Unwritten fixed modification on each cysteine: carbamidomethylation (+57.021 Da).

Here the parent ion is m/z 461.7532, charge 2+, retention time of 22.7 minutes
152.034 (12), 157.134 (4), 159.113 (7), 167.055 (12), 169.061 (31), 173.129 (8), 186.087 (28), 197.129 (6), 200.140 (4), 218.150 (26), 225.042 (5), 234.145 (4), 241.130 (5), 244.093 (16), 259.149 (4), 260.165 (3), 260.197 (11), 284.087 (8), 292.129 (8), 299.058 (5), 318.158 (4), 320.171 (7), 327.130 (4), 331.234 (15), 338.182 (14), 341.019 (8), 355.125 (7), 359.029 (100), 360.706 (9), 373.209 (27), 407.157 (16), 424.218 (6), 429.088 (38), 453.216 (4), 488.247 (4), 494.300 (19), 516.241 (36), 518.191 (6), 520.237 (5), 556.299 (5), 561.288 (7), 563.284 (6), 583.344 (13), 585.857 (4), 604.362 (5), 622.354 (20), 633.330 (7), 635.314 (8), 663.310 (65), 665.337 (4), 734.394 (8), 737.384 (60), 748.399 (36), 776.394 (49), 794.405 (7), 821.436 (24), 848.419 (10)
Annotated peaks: 260.197: y2 +LK; 516.241: b4; 663.310: b5 +F; 776.394: b6 +L; 241.130: b2-17; 488.247: a4; 635.314: a5; 748.399: a6
Candidates, best first:
- TREEFLK - 90%
Precursor mass error: -0.1 ppm
Matched intensity: 24%
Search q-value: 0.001
Protein match: GTP cyclohydrolase 1 (folE, O66603)
Residues: 173-179
Taxon: Aquifex aeolicus
Measured neutral mass: 921.492 Da
Order taken from the database: T1-E4
Further peaks fit a co-eluting peptide: GQDGAYLAK/2 at m/z 461.74, with 186.087: b2; 218.150: y2; 331.234: y3; 494.300: y4; 622.354: y6; 737.384: y7

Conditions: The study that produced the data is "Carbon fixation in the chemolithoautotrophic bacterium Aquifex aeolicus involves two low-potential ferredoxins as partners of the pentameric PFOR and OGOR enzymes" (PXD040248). Species of origin: Aquifex aeolicus. Proteins were proteolysed with trypsin. How were the spectra acquired? On Q Exactive, using HCD.